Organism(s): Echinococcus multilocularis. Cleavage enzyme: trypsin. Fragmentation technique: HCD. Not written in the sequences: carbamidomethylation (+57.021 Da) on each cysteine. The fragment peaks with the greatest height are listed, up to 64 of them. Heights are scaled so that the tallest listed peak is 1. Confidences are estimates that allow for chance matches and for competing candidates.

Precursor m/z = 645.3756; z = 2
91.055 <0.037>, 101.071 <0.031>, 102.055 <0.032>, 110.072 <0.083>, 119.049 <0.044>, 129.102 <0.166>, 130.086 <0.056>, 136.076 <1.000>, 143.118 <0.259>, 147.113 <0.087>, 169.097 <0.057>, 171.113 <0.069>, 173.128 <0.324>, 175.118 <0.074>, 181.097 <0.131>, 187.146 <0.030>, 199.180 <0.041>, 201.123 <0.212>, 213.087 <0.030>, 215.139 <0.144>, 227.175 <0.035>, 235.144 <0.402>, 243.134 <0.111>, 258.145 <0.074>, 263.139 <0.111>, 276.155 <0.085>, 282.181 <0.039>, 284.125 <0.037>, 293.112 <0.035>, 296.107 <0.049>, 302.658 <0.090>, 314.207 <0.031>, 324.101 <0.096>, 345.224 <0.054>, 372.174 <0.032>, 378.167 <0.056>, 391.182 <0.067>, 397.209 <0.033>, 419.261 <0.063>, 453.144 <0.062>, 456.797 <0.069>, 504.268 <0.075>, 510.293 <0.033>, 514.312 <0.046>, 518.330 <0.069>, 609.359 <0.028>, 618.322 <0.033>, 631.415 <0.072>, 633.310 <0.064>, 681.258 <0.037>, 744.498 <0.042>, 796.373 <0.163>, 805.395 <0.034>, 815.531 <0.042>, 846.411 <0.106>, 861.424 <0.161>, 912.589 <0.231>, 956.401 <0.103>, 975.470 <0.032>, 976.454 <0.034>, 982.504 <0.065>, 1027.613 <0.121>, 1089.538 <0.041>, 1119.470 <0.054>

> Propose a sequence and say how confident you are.
YVDPALLVGSKK (99%)

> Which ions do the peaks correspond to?
m/z 147.113: y1
m/z 419.261: y4
m/z 518.330: y5
m/z 631.415: y6
m/z 744.498: y7
m/z 815.531: y8
m/z 912.589: y9
m/z 456.797: y9++
m/z 1027.613: y10
m/z 514.312: y10++
m/z 263.139: b2
m/z 378.167: b3
m/z 129.102: y1-H2O
m/z 130.086: y1-NH3
m/z 235.144: a2
m/z 282.181: int PAL
m/z 284.125: int DPA
m/z 397.209: int DPAL
m/z 136.076: imm. Y

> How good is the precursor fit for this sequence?
theoretical_mz=645.3768; error=-1.9 ppm.

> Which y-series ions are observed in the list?
y1, y4, y5, y6, y7, y8, y9 and y10.

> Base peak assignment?
The ion at m/z 136.076 is imm. Y, corresponding to the immonium ion of tyrosine.

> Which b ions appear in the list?
b2 and b3.